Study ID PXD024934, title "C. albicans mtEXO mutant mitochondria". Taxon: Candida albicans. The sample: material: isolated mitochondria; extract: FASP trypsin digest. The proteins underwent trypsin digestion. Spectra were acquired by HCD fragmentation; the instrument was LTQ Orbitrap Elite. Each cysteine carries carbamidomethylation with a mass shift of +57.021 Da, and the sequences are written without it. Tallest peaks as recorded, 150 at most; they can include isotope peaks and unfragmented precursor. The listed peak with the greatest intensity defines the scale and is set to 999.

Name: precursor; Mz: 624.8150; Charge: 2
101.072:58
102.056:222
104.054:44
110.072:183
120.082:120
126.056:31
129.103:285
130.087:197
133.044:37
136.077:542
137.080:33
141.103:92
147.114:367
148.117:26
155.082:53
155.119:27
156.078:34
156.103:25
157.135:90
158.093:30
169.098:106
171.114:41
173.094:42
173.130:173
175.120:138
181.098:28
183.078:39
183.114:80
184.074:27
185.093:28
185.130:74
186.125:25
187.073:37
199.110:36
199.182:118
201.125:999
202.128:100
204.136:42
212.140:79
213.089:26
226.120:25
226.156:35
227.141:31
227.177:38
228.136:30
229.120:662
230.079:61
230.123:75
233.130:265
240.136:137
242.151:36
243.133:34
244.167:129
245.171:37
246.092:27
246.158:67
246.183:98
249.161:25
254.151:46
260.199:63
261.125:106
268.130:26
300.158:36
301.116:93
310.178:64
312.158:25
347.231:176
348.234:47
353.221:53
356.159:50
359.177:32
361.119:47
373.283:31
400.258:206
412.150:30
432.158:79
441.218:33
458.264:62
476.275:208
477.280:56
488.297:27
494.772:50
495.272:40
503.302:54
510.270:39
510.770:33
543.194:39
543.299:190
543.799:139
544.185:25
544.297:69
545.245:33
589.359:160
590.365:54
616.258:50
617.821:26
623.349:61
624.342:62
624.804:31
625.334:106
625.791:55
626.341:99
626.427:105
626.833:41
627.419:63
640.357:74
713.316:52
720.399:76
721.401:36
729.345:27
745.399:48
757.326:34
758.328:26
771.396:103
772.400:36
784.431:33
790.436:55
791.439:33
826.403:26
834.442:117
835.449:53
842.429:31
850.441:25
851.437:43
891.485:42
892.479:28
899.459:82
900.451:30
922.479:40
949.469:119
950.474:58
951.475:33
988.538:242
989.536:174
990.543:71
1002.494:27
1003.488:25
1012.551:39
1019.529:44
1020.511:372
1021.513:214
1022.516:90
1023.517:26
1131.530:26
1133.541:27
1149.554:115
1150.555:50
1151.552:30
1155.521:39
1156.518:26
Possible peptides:
  VEADNMIETVK (confidence 0.99)
Mods: none | Chemical formula: C52H89N13O20S | Theoretical neutral mass: 1247.6068 Da | Protein match: Oxidoreductase (CAALFM_C502740WA, Q5AG85) | Location: 328-338 | Measured neutral mass: 1247.615 Da
Annotation:
| m/z | ion |
|---|---|
| 102.056 | imm. E |
| 104.054 | imm. M |
| 129.103 | y1-H2O |
| 130.087 | y1-NH3 |
| 147.114 | y1 |
| 148.117 | y1 isotope |
| 201.125 | a2 |
| 202.128 | a2 isotope |
| 229.120 | b2 |
| 230.123 | b2 isotope |
| 246.183 | y2 |
| 300.158 | b3 |
| 301.116 | internal ADN |
| 347.231 | y3 |
| 348.234 | y3 isotope |
| 359.177 | internal NMI |
| 361.119 | internal DNM |
| 432.158 | internal ADNM |
| 458.264 | y4-H2O |
| 476.275 | y4 |
| 477.280 | y4 isotope |
| 589.359 | y5 |
| 590.365 | y5 isotope |
| 720.399 | y6 |
| 721.401 | y6 isotope |
| 834.442 | y7 |
| 835.449 | y7 isotope |
| 949.469 | y8 |
| 950.474 | y8 isotope |
| 951.475 | y8 2nd isotope |
| 1002.494 | y9-H2O |
| 1020.511 | y9 |
| 1021.513 | y9 isotope |
| 1022.516 | y9 2nd isotope |
| 1023.517 | y9 3rd isotope |
| 1149.554 | y10 |
| 1150.555 | y10 isotope |
| 1151.552 | y10 2nd isotope |